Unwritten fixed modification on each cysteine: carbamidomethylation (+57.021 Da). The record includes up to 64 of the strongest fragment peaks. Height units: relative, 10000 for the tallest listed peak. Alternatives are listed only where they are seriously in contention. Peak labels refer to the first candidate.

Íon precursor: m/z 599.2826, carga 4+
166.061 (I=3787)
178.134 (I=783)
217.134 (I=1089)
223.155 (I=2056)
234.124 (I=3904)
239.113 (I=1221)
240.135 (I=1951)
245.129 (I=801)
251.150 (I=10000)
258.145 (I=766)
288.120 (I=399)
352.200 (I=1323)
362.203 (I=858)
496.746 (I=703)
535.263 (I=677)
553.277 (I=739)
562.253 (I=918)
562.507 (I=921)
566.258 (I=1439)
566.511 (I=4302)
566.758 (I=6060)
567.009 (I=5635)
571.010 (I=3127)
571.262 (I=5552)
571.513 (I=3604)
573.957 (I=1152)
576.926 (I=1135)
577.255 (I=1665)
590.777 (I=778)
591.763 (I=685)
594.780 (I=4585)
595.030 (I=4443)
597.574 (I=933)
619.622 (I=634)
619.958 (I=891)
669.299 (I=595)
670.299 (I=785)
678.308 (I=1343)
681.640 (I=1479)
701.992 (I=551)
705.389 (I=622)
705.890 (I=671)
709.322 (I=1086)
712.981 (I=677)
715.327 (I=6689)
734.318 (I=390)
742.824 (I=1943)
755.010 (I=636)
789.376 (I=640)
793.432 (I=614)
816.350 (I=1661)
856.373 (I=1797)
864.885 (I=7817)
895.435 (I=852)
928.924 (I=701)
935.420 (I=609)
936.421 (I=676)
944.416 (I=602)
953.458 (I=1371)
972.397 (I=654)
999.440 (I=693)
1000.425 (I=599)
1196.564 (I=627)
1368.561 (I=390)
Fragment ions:
internal PF-CO	217.134
a(2)	223.155
internal HT	239.113
internal PF	245.129
b(2)	251.150
y(2)-NH3	258.145
internal TGE	288.120
b(3)	352.200
y(3)	362.203
y(19)(4+)	571.010
y(19)(4+) M+1	571.262
y(19)(4+) M+2	571.513
y(14)(3+)	576.926
b(10)-NH3(2+)	591.763
precursor-H2O(4+)	594.780
precursor-NH3(4+)	595.030
y(15)(3+)	619.622
y(15)(3+) M+1	619.958
y(11)-H2O(2+)	669.299
y(11)(2+)	678.308
y(17)(3+)	681.640
y(18)(3+)	715.327
y(12)-NH3(2+)	734.318
y(12)(2+)	742.824
y(7)	793.432
y(13)(2+)	816.350
y(14)-NH3(2+)	856.373
y(14)(2+)	864.885
y(15)(2+)	928.924
y(8)-NH3	936.421
y(8)	953.458
Best match: IHTGEKPFECNQCGRAFSQK
ID confidence: 99%
PTMs: only the fixed ones
Elemental formula: C101H156N32O32S2
Calculated mass: 2393.1005 Da
Mass error: +0.3 ppm
Matched intensity: 60%
From protein: Zinc finger protein 260 (ZNF260, Q3ZCT1)
Location: 157-176
Organism: Homo sapiens

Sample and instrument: Species sampled: Homo sapiens. Recorded for this sample: strain: U2OS; treatment: untreated; time: 0 h; extract: His10-SUMO-2 conjugate purification (denaturing). Digestion protease: trypsin. Fragmentation method: HCD.